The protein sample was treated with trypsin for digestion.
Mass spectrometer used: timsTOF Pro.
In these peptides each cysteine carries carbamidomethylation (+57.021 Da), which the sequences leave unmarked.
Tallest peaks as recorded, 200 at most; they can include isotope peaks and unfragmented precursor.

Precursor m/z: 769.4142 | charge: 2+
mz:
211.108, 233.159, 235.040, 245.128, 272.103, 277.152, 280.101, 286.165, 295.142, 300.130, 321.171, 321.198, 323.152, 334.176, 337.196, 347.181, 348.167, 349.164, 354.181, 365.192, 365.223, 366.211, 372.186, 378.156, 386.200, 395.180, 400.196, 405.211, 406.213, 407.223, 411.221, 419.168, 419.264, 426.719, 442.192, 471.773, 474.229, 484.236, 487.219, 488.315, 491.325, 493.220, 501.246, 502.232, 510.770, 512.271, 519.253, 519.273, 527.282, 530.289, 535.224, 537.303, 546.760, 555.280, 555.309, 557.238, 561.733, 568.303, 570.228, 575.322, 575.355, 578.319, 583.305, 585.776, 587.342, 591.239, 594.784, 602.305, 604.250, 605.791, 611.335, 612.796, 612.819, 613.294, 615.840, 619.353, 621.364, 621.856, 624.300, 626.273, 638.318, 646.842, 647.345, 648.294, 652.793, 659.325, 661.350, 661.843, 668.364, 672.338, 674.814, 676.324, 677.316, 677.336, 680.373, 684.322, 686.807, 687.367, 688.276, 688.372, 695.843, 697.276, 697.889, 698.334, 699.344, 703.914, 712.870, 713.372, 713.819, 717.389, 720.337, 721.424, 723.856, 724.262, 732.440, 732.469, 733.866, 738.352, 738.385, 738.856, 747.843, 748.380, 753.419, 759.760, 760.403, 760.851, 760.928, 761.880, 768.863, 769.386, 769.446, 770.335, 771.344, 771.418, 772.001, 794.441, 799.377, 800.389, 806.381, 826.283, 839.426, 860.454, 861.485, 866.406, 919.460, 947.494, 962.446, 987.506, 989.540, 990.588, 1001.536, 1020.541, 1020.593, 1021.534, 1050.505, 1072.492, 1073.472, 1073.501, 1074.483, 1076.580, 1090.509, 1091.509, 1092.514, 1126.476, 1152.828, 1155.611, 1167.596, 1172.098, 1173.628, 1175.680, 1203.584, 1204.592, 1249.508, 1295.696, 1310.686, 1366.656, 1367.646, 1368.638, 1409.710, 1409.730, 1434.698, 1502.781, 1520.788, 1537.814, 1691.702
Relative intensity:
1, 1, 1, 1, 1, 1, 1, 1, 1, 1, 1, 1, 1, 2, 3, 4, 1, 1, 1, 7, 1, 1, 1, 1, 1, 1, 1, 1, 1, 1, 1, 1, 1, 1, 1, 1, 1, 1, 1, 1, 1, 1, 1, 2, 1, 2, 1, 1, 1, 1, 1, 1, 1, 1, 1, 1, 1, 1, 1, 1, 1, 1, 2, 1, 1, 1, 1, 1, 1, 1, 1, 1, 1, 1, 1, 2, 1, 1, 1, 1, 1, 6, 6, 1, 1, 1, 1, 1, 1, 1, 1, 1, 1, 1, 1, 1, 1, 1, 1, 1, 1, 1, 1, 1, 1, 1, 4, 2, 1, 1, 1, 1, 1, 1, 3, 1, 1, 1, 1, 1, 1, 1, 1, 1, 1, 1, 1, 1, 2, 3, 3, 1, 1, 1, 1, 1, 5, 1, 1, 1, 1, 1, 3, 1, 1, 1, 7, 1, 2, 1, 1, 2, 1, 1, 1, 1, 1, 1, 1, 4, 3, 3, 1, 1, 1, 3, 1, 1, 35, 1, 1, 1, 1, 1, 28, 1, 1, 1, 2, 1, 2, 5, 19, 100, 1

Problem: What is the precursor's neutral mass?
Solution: 1536.814 Da, which is the difference m/z − 1.00728 multiplied by 2.

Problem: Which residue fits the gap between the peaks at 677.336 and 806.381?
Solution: Delta = 129.045; match: glutamate (E) (residue mass 129.043).

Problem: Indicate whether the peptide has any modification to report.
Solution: Modifications to report: none.

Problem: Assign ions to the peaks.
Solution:
488.315 → y4
619.353 → y5 +M
732.440 → y6 +L
861.485 → y7 +E
989.540 → y8 +Q
1076.580 → y9 +S
1173.628 → y10 +P
1310.686 → y11 +H
712.870 → y12^2 +N
365.192 → b3 +LNH
677.336 → b6 +PSQ
806.381 → b7 +E
919.460 → b8 +L
1050.505 → b9 +M
1155.611 → y10-18
578.319 → y10-18^2
646.842 → y11-18^2
647.345 → y11-17^2
211.108 → b2-17
347.181 → b3-18
348.167 → b3-17
659.325 → b6-18
395.180 → b7-17^2
337.196 → a3
760.403 → prec-18^2
1537.814 → prec
442.192 → int(PSQE)
502.232 → int(QELM)
555.280 → int(PSQEL)
713.372 → y12^2 M+1

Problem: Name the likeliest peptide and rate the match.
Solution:
  LNHPSQELMLSLR, 0.99
Looks chimeric with: AVYLQYTDATYTK (2+, m/z 768.88): b3 334.176, y3 411.221, y4 512.271, b5 575.322, y5 583.305, y6 698.334, b6 738.385, y7 799.377, b7 839.426, y8 962.446, y9 1090.509, y10 1203.584, y11 1366.656